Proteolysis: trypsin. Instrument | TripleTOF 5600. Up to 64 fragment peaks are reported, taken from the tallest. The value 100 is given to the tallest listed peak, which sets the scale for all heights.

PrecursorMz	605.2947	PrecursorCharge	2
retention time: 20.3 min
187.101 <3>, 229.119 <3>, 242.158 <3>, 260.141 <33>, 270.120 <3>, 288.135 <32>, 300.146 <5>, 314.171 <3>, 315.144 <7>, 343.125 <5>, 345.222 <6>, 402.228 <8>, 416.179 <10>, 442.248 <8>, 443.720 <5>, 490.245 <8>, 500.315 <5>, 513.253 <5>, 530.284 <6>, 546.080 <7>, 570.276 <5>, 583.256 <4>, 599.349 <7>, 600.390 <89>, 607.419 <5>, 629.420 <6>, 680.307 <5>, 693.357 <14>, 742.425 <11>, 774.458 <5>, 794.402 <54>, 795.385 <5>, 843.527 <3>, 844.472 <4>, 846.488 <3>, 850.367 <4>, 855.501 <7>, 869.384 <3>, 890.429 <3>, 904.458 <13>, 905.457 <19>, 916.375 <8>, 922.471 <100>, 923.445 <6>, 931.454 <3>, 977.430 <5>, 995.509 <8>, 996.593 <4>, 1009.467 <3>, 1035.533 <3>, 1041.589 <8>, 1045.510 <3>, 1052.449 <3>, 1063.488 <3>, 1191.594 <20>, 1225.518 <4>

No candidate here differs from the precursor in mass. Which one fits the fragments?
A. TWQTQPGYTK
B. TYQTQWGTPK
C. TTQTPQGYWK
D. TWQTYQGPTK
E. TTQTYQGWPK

Pick D, TWQTYQGPTK.

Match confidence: 0.99
Annotated peaks:
| m/z | ion |
|---|---|
| 260.141 | a2 |
| 270.120 | b2-H2O |
| 288.135 | b2 |
| 315.144 | internal WQ |
| 345.222 | y3 |
| 402.228 | y4 |
| 416.179 | b3 |
| 513.253 | y5-NH3 |
| 530.284 | y5 |
| 680.307 | b5 |
| 693.357 | y6 |
| 794.402 | y7 |
| 904.458 | y8-H2O |
| 905.457 | y8-NH3 |
| 922.471 | y8 |
| 1045.510 | b9-H2O |
| 1063.488 | b9 |